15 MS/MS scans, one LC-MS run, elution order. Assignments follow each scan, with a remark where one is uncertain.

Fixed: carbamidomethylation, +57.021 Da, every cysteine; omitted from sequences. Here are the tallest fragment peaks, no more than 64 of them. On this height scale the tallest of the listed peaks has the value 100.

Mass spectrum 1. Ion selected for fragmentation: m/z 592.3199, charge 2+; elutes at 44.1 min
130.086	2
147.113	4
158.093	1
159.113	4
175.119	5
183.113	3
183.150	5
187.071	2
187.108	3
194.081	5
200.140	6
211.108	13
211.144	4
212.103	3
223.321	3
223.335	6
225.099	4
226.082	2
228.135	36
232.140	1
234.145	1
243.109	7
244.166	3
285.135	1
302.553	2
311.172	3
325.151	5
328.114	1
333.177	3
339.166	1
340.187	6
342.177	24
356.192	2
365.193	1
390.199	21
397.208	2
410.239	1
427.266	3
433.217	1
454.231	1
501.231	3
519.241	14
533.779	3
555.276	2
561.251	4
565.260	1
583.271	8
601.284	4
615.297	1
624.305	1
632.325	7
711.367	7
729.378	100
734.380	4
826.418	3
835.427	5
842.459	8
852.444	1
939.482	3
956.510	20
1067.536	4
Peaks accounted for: nothing assigned
Putative peptide: no reliable match

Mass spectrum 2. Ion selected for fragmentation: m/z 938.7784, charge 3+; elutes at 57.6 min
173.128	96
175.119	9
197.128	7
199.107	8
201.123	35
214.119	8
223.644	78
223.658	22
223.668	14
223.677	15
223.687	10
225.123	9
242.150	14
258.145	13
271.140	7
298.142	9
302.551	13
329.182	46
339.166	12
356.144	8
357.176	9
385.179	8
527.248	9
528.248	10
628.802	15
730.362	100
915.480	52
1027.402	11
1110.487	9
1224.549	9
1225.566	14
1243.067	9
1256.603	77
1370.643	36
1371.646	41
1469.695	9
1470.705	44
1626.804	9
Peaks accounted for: {"173.128": "a2", "201.123": "b2", "214.119": "int. VN", "242.150": "int. LQ", "258.145": "y2-H2O", "271.140": "int. NGV", "329.182": "b3", "356.144": "int. PEE", "357.176": "int. QLD", "527.248": "int. PEDGK", "528.248": "int. PEDGK M+1", "628.802": "y11++", "730.362": "y6", "915.480": "y8", "1256.603": "y11", "1370.643": "y12", "1371.646": "y12 M+1"}
Putative peptide: SLQLDSAEDNNGVVNPEDGKPEEVEK isolated at M+2 (prob. 0.85)

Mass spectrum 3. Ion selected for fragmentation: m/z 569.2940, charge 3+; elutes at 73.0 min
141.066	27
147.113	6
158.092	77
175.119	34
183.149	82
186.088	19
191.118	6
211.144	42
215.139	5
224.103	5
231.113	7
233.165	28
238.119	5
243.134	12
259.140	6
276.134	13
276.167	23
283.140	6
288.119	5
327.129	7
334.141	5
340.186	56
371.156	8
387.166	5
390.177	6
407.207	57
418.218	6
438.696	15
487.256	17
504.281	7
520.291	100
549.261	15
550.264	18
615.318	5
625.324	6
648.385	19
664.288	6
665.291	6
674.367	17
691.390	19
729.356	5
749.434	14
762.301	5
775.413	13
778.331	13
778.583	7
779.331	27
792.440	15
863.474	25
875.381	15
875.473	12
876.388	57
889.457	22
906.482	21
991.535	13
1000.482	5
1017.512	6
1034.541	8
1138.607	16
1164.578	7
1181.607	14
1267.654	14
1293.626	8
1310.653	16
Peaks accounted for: {"158.092": "a2", "175.119": "y1", "183.149": "int. PL-CO", "186.088": "b2", "211.144": "int. PL", "215.139": "int. LE-CO", "243.134": "int. LE", "259.140": "y2-NH3", "276.134": "int. FQ", "276.167": "y2", "283.140": "b3", "340.186": "int. PLE", "390.177": "y3-NH3", "407.207": "y3", "487.256": "int. PLEF", "520.291": "y4", "615.318": "int. PLEFQ", "674.367": "y5-NH3", "691.390": "y5", "729.356": "int. PLEFQN", "775.413": "y6-NH3", "792.440": "y6", "889.457": "y7-NH3", "906.482": "y7", "1017.512": "y8-NH3", "1034.541": "y8", "1164.578": "y9-NH3", "1181.607": "y9", "1293.626": "y10-NH3", "1310.653": "y10"}
Putative peptide: NAPLEFQNTK[+43.0058]LMTR (prob. 0.90)

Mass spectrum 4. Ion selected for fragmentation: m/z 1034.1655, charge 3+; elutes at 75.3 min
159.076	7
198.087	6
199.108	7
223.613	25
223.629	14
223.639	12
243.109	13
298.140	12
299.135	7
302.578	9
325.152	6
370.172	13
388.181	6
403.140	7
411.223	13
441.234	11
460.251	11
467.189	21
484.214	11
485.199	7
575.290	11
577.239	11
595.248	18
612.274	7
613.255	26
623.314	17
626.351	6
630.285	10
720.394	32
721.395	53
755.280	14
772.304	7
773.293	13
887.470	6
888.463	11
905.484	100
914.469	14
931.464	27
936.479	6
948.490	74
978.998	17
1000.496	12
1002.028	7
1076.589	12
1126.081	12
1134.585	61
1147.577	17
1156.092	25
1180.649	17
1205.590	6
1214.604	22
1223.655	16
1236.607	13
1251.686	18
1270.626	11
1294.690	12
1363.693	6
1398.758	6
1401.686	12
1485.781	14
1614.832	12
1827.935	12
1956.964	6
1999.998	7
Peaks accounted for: nothing assigned
Putative peptide: none found

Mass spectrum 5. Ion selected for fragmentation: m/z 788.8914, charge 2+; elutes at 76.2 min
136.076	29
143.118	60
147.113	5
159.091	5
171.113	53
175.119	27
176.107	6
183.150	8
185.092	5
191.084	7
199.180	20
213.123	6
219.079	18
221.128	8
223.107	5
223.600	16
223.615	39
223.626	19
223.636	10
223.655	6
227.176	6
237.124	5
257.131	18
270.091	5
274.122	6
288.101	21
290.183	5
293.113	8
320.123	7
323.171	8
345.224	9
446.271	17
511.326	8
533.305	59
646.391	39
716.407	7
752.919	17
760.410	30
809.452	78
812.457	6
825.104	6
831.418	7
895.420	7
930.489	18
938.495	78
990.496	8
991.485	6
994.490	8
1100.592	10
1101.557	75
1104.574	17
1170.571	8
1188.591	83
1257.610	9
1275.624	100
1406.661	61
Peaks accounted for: {"136.076": "imm(Y)", "143.118": "a2", "171.113": "b2", "175.119": "y1", "191.084": "int. MS-CO", "219.079": "int. MS", "293.113": "int. YE", "345.224": "y3", "446.271": "y4", "533.305": "y5", "646.391": "y6", "809.452": "y7", "938.495": "y8", "1101.557": "y9", "1170.571": "y10-H2O", "1188.591": "y10", "1257.610": "y11-H2O", "1275.624": "y11", "1406.661": "y12"}
Putative peptide: AVMSSYEYLSTGLR (prob. 0.99)

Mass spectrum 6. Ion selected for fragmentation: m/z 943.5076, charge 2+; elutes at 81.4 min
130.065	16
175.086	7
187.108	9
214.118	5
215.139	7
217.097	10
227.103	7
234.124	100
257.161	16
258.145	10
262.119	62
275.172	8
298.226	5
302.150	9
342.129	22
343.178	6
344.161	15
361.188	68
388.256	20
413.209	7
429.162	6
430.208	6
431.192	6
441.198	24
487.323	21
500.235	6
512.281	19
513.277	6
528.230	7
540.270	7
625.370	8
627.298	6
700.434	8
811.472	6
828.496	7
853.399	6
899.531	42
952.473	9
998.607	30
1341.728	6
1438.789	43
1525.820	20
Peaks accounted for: nothing assigned
Putative peptide: unassigned

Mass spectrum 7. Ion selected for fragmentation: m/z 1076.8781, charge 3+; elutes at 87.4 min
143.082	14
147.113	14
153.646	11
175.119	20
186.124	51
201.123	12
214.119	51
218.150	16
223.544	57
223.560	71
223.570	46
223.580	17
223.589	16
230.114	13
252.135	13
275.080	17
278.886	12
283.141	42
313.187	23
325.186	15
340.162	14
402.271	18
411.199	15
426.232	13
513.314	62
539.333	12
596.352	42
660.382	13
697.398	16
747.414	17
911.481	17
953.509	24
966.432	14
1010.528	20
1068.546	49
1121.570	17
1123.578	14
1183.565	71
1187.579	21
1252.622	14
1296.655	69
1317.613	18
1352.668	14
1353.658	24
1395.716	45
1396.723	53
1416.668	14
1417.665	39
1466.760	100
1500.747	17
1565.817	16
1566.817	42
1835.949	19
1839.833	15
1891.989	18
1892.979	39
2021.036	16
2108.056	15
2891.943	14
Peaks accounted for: {"143.082": "b2", "147.113": "y1", "201.123": "y2-NH3", "218.150": "y2", "283.141": "int. GAGP", "325.186": "b4-H2O", "402.271": "y4", "539.333": "y5", "596.352": "y6", "697.398": "y7", "953.509": "y9", "1010.528": "y21++", "1068.546": "y10", "1183.565": "y11", "1296.655": "y12", "1317.613": "b15-H2O", "1395.716": "y13", "1396.723": "y13 M+1", "1466.760": "y14", "1565.817": "y15", "1566.817": "y15 M+1", "1891.989": "y19", "1892.979": "y19 M+1"}
Putative peptide: AALSAGAFGCTISGAGPTAVAVIDDQQTGHAIAK isolated at M+2 (prob. 0.90)

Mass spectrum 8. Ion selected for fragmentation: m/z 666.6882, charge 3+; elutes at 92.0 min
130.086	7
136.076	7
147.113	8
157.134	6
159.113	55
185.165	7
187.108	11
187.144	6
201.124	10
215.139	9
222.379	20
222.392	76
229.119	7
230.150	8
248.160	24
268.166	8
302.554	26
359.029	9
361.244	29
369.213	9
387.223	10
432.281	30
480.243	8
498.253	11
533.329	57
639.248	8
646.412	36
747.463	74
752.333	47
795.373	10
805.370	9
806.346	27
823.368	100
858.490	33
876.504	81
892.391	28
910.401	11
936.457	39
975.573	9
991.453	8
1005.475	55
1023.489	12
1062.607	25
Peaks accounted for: nothing assigned
Putative peptide: no reliable match

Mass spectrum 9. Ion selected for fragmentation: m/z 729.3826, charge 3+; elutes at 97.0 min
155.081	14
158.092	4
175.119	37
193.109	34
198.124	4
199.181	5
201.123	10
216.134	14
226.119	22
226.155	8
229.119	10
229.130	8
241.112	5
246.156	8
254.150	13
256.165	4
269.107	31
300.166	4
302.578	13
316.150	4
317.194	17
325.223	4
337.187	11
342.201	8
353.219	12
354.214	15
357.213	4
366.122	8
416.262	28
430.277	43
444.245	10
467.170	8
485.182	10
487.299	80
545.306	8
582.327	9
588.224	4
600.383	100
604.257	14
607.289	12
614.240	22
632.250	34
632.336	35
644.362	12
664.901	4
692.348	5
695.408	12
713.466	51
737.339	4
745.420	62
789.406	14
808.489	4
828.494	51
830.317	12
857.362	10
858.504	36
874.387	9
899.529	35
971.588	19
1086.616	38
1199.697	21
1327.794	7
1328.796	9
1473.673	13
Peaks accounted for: {"158.092": "y1-NH3", "175.119": "y1", "241.112": "a2", "256.165": "int. AAL", "269.107": "b2", "316.150": "int. LSD", "342.201": "int. LDL", "354.214": "int. PQK", "357.213": "int. KLD", "366.122": "b3-H2O", "430.277": "y4", "467.170": "b4-H2O", "485.182": "b4", "545.306": "y5", "582.327": "int. PQKLD", "604.257": "a5", "607.289": "b10++", "614.240": "b5-H2O", "632.250": "b5", "632.336": "y6", "695.408": "int. PQKLDL", "745.420": "y7", "857.362": "b7", "858.504": "y8", "971.588": "y9", "1086.616": "y10", "1199.697": "y11", "1327.794": "y12", "1328.796": "y12 M+1"}
Putative peptide: HMDTFPQKLDLILSDAALR isolated at M+2 (prob. 0.75); HMDTFPQ[+0.9840]KLDLILSDAALR isolated at M+1 (prob. 0.15)
Deamidation and a 13C precursor both add about 1 Da.

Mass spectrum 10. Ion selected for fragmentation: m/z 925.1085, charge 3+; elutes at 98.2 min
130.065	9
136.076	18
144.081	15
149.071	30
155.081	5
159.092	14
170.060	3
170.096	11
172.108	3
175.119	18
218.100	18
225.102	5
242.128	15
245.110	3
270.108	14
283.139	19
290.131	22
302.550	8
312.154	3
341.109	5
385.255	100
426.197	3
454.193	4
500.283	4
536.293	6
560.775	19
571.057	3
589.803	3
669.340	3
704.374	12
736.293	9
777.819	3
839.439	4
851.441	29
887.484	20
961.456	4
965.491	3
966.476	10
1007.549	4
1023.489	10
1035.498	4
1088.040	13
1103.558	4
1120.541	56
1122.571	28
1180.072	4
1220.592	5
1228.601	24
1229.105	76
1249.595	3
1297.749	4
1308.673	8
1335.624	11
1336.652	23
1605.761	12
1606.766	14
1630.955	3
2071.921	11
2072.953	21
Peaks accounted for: {"136.076": "imm(Y)", "155.081": "int. PG", "159.092": "imm(W)", "175.119": "y1", "242.128": "y4-NH3++", "270.108": "int. PGD", "283.139": "int. PGQ", "290.131": "a2", "385.255": "y3", "454.193": "b4-H2O", "500.283": "y4", "536.293": "int. PGQPR", "560.775": "y10++", "704.374": "y6", "851.441": "y7", "966.476": "y8", "1023.489": "y9", "1120.541": "y10", "1180.072": "y22++", "1228.601": "y23++", "1335.624": "y13"}
Putative peptide: WMPGQPRPPYLDGSAPGDFGFDPLR (prob. 0.90)

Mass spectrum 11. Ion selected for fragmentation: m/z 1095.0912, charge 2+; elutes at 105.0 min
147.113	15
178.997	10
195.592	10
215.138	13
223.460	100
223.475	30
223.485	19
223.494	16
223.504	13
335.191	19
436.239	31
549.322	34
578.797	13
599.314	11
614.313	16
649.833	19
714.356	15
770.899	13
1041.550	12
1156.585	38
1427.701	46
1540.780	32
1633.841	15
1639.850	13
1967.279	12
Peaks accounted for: {"147.113": "y1", "215.138": "int. IT", "335.191": "y3", "436.239": "y4", "549.322": "y5", "578.797": "b10++", "599.314": "b5", "614.313": "b11++", "649.833": "b12++", "714.356": "b13++", "770.899": "b14++", "1041.550": "b9", "1156.585": "b10", "1427.701": "b13", "1540.780": "b14", "1639.850": "b15"}
Putative peptide: RIEAEELSLDAAELVITSTK isolated at M+1 (prob. 0.99)

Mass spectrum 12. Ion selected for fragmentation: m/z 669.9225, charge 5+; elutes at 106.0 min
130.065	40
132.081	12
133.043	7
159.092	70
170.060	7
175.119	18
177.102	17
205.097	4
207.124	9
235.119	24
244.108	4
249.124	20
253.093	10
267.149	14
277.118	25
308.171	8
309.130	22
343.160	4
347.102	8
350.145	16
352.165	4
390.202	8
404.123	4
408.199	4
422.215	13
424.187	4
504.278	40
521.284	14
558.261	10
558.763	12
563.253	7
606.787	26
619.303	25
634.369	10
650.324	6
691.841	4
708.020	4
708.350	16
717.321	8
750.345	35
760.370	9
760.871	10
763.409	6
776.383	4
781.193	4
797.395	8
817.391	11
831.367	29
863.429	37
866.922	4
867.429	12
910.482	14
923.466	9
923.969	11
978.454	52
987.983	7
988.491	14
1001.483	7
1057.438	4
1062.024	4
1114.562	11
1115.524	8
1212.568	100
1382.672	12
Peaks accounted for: {"133.043": "imm(C(cam))", "159.092": "imm(W)", "175.119": "y1", "177.102": "int. GF-CO", "205.097": "int. GF", "207.124": "int. PH-CO", "235.119": "int. PH", "244.108": "int. WG", "249.124": "int. FE-CO", "253.093": "int. HD", "277.118": "int. FE", "308.171": "int. HGI", "309.130": "int. NHG", "347.102": "int. DAC", "350.145": "int. PHD", "352.165": "int. GFF", "390.202": "int. FEL", "404.123": "int. CEN", "408.199": "int. VNHG", "422.215": "int. NHGI", "424.187": "int. FFE", "504.278": "y4", "558.261": "y9++", "558.763": "y9++ M+1", "606.787": "y10++", "619.303": "y5", "691.841": "y12++", "708.020": "y18+++", "708.350": "y18+++ M+1", "717.321": "b6", "750.345": "y6", "760.370": "y13++", "760.871": "y13++ M+1", "817.391": "y14++", "831.367": "b7", "863.429": "y7", "866.922": "y15++", "867.429": "y15++ M+1", "923.466": "y16++", "923.969": "y16++ M+1", "978.454": "y8", "987.983": "y17++", "988.491": "y17++ M+1", "1057.438": "b9-NH3", "1115.524": "y9", "1212.568": "y10", "1382.672": "y12"}
Putative peptide: IKDACENWGFFELVNHGIPHDLMDTVER isolated at M+3 (prob. 0.99)

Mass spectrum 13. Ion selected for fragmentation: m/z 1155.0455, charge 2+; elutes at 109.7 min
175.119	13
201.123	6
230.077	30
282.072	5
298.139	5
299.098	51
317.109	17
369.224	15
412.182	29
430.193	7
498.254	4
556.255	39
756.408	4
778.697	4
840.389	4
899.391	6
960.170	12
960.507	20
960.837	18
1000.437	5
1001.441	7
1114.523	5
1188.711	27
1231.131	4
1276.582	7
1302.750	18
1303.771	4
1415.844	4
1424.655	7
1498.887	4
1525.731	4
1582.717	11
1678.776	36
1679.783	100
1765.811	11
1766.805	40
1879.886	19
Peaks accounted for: {"175.119": "y1", "201.123": "int. SL", "230.077": "b2", "299.098": "b3-H2O", "317.109": "b3", "412.182": "b4-H2O", "430.193": "b4", "556.255": "y4", "899.391": "y7", "1000.437": "y8", "1001.441": "y8 M+1", "1276.582": "y10", "1678.776": "y14", "1679.783": "y14 M+1", "1765.811": "y15", "1766.805": "y15 M+1"}
Putative peptide: NDSLLSPGTFYLTEVDSMYR isolated at M+1 (prob. 0.99)

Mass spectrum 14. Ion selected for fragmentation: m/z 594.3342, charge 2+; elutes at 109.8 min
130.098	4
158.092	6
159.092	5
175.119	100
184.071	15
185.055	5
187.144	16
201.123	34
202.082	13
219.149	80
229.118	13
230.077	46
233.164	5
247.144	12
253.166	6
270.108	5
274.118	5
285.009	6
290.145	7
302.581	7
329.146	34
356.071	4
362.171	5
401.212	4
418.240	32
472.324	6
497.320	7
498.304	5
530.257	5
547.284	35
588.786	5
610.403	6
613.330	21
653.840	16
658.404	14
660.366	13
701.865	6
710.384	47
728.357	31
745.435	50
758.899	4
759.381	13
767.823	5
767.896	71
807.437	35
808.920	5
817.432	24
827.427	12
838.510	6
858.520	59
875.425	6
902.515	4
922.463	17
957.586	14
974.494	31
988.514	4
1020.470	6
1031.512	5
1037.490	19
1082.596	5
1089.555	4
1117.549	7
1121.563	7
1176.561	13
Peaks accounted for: {"158.092": "y1-NH3", "159.092": "imm(W)", "175.119": "y1", "202.082": "a2", "230.077": "b2", "329.146": "b3", "472.324": "y4", "658.404": "y5", "745.435": "y6", "858.520": "y7", "957.586": "y8"}
Putative peptide: NDVLSWLLAR isolated at M+1 (prob. 0.99)

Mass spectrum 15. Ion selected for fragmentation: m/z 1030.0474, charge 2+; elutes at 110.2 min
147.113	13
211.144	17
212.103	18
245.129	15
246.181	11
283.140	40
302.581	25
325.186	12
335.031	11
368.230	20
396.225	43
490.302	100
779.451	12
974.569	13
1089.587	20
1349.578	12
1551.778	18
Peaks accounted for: {"147.113": "y1", "211.144": "b2", "212.103": "int. PN", "245.129": "int. PF", "246.181": "y2", "283.140": "int. PNA", "325.186": "b3", "368.230": "a4", "396.225": "b4", "490.302": "y4", "974.569": "y9", "1089.587": "y10", "1551.778": "b15-H2O"}
Putative peptide: LPNALEGFQN[+0.9840]GNSLLPFVK (prob. 0.90)

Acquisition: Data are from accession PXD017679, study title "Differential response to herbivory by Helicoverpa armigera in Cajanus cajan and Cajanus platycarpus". The biological source of the sample is Cajanus cajan. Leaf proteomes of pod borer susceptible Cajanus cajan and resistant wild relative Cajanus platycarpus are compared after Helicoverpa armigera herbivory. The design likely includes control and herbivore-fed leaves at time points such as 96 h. Recorded for this sample: material: leaf. Proteins were subjected to digestion with trypsin. Spectra were acquired on Q Exactive HF.